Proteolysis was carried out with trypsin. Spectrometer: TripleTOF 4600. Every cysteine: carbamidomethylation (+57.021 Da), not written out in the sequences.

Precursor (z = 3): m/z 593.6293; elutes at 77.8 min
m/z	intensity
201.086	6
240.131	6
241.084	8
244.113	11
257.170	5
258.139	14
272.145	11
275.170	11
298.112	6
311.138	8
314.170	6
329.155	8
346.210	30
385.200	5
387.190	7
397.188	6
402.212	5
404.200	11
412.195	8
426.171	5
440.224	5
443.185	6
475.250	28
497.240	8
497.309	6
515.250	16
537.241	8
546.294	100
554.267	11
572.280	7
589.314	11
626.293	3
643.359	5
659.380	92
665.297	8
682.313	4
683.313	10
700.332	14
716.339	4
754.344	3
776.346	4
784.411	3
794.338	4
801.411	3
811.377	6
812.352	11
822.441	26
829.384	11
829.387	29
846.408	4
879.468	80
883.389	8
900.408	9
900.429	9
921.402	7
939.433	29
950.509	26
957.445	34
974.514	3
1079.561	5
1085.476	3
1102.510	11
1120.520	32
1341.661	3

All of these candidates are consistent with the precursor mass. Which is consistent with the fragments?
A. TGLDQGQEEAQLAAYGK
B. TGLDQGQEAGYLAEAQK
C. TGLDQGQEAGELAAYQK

TGLDQGQEAGYLAEAQK (B).

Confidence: 0.99
Fragment ions: 275.17 [y2], 346.21 [y3], 387.19 [b4], 440.22 [y8²⁺], 475.25 [y4], 497.24 [b5-H2O], 515.25 [b5], 546.29 [y5], 554.27 [b6-H2O], 572.28 [b6], 659.38 [y6], 682.31 [b7-H2O], 683.31 [b7-NH3], 700.33 [b7], 754.34 [y14²⁺], 811.38 [b8-H2O], 812.35 [b8-NH3], 822.44 [y7], 829.38 [b8], 879.47 [y8], 883.39 [b9-NH3], 900.41 [b9], 939.43 [b10-H2O], 950.51 [y9], 957.45 [b10], 1079.56 [y10], 1102.51 [b11-H2O], 1120.52 [b11]